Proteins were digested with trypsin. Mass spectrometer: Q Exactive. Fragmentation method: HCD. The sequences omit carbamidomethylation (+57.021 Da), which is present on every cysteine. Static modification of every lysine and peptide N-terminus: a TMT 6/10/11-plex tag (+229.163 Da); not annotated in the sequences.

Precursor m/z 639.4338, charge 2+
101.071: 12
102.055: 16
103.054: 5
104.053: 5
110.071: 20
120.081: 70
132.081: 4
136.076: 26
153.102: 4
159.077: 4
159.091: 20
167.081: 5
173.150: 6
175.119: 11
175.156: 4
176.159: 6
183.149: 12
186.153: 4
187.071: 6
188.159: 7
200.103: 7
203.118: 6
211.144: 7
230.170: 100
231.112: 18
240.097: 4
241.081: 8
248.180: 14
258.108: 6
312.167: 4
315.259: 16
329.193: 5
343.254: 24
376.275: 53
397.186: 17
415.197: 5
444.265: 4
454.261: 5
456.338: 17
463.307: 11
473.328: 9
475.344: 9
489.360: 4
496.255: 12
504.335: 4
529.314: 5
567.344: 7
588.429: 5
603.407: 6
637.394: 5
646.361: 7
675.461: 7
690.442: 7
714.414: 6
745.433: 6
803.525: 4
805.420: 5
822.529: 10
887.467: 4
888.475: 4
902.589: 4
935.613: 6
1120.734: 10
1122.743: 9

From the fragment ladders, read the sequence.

The precursor ion (m/z 639.4338, charge 2+) has a neutral mass of 1276.853 Da.

With water plus a proton (19.018) as the starting point, the y ladder from the C-terminus reads:
y1 376.275: +357.257 = K(+229.16)
y2 475.344: +99.069 = V
y3 588.429: +113.085 = L/I
y4 675.461: +87.032 = S
y5 822.529: +147.068 = F
y6 935.613: +113.084 = L/I
From the final y ion to the full peptide (MH+): 342.25 = L/I with the terminal +229.16

In the b series, reading runs from the N-terminus and begins at a proton (1.007):
b1 343.254: +342.247 = L/I with the terminal +229.16
b2 456.338: +113.084 = L/I
b3 603.407: +147.069 = F
b4 690.442: +87.035 = S
b5 803.525: +113.083 = L/I
b6 902.589: +99.064 = V
Step from the final b ion to the whole peptide (MH+ - H2O): 357.26 = K(+229.16)

Matched peptide: LLFSLVK. Calculated mass: 1276.852 Da. Telling L from I takes more than these masses.

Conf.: confident
Peak assignments:
230.17: whole tag
120.08: imm(F)
376.28: y1
343.25: b1
456.34: b2
315.26: a1
822.53: y5
475.34: y2
675.46: y4
690.44: b4
603.41: b3
935.61: y6
588.43: y3
902.59: b6
803.53: b5